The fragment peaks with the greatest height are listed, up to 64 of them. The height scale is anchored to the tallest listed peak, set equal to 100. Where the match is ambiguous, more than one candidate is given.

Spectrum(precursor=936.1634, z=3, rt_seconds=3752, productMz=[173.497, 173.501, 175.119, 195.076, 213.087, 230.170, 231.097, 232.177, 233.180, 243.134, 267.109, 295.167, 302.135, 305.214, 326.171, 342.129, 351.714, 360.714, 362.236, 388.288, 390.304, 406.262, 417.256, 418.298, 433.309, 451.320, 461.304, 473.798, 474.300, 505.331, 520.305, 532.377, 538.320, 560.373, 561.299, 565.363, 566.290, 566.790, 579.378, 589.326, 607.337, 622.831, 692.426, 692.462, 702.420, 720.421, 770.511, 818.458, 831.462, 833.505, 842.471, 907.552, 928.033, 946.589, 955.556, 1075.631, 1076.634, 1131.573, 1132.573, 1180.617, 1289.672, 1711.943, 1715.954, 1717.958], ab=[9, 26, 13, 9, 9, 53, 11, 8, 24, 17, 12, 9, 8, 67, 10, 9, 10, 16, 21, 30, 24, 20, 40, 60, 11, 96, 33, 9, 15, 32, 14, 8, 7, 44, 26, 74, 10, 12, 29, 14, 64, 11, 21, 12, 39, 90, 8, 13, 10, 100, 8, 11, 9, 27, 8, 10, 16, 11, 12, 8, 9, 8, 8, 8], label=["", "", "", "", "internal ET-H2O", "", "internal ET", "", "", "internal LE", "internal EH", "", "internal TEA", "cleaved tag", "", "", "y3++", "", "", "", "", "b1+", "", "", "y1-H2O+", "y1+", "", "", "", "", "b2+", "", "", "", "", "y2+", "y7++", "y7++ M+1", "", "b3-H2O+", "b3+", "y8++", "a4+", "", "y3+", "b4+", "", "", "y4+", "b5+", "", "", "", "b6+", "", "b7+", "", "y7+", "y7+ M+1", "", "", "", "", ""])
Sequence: [+304.2071]-TNSILLETEAADLGNEEHNK[+304.2071], 99%
PTMs: a TMTpro tag on the N-terminus and a TMTpro tag on K20; Calculated monoisotopic mass: 2805.4642 Da; Backbone bonds with an ion: 13 of 19; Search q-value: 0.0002; Protein match: Trafficking kinesin protein 1 (Trak1, A0A8I6AI05); Organism: Rattus norvegicus; Precursor neutral mass: 2805.468 Da; Order taken from the database: T8-D12, G14-E16

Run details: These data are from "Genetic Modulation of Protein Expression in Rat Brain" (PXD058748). This sample is of Rattus norvegicus origin. The sample: material: whole brain. Proteolysis: trypsin. Instrument and fragmentation method: Orbitrap Fusion, HCD.